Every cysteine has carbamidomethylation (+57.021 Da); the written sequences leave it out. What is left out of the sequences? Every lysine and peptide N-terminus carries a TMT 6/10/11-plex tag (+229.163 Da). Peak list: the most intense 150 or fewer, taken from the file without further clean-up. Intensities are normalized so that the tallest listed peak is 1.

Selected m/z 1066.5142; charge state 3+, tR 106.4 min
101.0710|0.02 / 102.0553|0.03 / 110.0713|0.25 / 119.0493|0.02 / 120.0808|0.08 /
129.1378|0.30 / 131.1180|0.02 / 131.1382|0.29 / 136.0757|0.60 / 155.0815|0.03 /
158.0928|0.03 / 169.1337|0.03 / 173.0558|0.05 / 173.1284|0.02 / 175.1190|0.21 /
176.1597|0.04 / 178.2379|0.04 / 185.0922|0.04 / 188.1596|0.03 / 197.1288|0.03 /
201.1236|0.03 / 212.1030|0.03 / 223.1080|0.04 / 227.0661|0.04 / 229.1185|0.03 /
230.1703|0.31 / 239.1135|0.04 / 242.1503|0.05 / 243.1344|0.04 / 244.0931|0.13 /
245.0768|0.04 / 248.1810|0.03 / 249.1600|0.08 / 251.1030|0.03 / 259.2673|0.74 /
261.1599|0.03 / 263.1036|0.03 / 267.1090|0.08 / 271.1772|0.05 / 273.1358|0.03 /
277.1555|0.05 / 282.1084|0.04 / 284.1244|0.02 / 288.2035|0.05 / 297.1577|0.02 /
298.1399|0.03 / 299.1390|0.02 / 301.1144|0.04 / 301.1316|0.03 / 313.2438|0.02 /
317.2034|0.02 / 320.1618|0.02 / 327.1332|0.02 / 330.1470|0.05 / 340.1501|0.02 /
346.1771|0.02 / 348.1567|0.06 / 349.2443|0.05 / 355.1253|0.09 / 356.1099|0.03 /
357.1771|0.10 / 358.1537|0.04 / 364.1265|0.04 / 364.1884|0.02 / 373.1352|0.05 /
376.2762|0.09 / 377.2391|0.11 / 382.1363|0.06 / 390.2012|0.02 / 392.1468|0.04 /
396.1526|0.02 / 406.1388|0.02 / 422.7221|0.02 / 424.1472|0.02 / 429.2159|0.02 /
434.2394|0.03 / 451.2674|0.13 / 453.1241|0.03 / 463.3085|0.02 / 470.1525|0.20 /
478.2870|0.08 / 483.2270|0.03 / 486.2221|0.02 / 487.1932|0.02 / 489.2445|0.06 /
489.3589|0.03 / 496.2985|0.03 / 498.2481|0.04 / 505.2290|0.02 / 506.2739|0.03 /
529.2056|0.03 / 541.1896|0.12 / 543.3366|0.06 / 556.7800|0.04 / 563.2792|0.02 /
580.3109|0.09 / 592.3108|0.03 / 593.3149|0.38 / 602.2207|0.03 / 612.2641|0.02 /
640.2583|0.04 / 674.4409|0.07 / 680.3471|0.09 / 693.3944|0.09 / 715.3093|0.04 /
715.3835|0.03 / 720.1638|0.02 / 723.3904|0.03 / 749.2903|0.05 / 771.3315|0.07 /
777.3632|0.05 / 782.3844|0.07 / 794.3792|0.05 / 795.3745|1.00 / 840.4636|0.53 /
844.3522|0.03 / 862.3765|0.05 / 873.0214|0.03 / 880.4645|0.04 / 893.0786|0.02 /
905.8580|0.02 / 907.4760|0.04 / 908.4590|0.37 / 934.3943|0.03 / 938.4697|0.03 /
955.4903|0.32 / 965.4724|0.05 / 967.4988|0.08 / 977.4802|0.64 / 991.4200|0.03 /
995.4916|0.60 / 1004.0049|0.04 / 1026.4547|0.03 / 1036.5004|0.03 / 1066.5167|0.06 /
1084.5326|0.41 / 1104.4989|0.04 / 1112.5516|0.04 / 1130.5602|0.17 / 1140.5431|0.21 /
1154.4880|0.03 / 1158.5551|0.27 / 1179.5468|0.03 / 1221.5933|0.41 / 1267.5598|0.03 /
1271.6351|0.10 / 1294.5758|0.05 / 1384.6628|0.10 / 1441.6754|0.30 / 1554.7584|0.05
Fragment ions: 101.0710 is Q immonium | 102.0553 is E immonium | 110.0713 is H immonium | 120.0808 is F immonium | 129.1378 is reporter ion | 131.1382 is reporter ion | 136.0757 is Y immonium | 158.0928 is y1-NH3 | 173.1284 is int(LS-CO) | 175.1190 is y1 | 201.1236 is int(LS) | 223.1080 is int(SY-CO) | 227.0661 is int(DE-H2O) | 229.1185 is int(DL) | 230.1703 is whole tag | 239.1135 is int(HE-CO) | 242.1503 is int(LQ) | 243.1344 is int(EL) | 244.0931 is int(QD) | 245.0768 is int(DE) | 249.1600 is int(YL-CO) | 251.1030 is int(SY) | 261.1599 is int(FI) | 263.1036 is int(DF) | 267.1090 is int(HE) | 271.1772 is y2-NH3 | 273.1358 is int(YH-CO) | 277.1555 is int(YL) | 288.2035 is y2 | 301.1316 is int(YH) | 346.1771 is int(LSY-H2O) | 349.2443 is a1 | 355.1253 is int(QDE-H2O) | 357.1771 is int(LQD) | 358.1537 is int(GYH) | 364.1265 is int(HED-H2O) | 364.1884 is int(LSY) | 373.1352 is int(QDE) | 377.2391 is b1 | 382.1363 is int(HED) | 390.2012 is int(FIE) | 392.1468 is int(EDF) | 434.2394 is y3-NH3 | 451.2674 is y3 | 478.2870 is b2 | 486.2221 is int(LQDE) | 487.1932 is int(GYHE) | 505.2290 is int(EDFI) | 529.2056 is int(HEDF) | 563.2792 is y4-NH3 | 580.3109 is y4 | 593.3149 is b3 | 680.3471 is b4 | 693.3944 is y5 | 777.3632 is b5-H2O | 795.3745 is b5 | 840.4636 is y6 | 880.4645 is a6 | 908.4590 is b6 | 938.4697 is y7-NH3 | 955.4903 is y7 | 967.4988 is a7 | 977.4802 is b7-H2O | 995.4916 is b7 | 1066.5167 is precursor^3 | 1084.5326 is y8 | 1130.5602 is a8 | 1140.5431 is b8-H2O | 1158.5551 is b8 | 1179.5468 is b18^2 | 1221.5933 is y9 | 1271.6351 is b9 | 1384.6628 is y10 | 1441.6754 is y11 | 1554.7584 is y12
Proposed peptide: FTDSDLSYLQDELGYHEDFIEYLR (high, 99%)
Chemical formula: C143[13C]4H210N31[15N]O48; Error: +4.0 ppm; Bonds covered: 21 of 23; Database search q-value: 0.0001; Neutral mass: 3196.521 Da

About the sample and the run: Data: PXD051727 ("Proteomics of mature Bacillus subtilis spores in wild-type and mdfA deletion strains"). Sample species: Bacillus subtilis PY79. Conditions of this sample: strain: PY79; material: mature spores; extract: high pH reversed-phase peptide fraction; fraction: 3. Protein cleavage by trypsin. The spectra were recorded on Orbitrap Fusion.